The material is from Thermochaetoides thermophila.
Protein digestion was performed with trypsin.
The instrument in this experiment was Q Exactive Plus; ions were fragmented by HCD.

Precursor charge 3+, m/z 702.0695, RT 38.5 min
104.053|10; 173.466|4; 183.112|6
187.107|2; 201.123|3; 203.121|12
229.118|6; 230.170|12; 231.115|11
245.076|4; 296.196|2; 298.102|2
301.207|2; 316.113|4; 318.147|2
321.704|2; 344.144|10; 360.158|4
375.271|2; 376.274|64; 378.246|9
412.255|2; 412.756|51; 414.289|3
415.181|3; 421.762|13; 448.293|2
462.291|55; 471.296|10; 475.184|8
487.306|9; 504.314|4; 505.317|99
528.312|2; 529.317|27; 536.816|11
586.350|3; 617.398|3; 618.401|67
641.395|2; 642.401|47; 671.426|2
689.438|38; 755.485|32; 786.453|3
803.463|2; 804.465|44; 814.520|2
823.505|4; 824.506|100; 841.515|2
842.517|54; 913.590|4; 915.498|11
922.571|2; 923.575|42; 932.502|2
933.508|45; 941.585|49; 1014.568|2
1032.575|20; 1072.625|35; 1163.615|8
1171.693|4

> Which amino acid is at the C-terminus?
Lysine, written K.

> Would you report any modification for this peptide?
Yes - a TMT 6/10/11-plex tag on the N-terminus and a TMT 6/10/11-plex tag on K15.

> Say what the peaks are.
376.27	y1 +K[TMT6plex]
505.32	y2 +E
618.40	y3 +L
689.44	y4 +A
804.47	y5 +D
933.51	y6 +E
1032.58	y7 +V
1163.62	y8 +M
301.21	b1 +[TMT6plex]-A
414.29	b2 +I
529.32	b3 +D
642.40	b4 +I
755.49	b5 +L
842.52	b6 +S
941.59	b7 +V
1072.63	b8 +M
1171.69	b9 +V
487.31	y2-18
671.43	y4-18
786.45	y5-18
915.50	y6-18
1014.57	y7-18
824.51	b6-18
923.58	b7-18
814.52	a6
913.59	a7
183.11	internal LS-18
187.11	internal SV
201.12	internal LS
203.12	internal VM-28
229.12	internal ID
231.12	internal VM
245.08	internal ED
298.10	internal EDA-18
316.11	internal EDA
318.15	internal SVM
344.14	internal VED
360.16	internal MVE
415.18	internal VEDA
475.18	internal MVED
104.05	M immonium
230.17	intact tag

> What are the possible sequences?
1. [TMT6plex]-AIDILSVMVEDALEK[TMT6plex] [99%]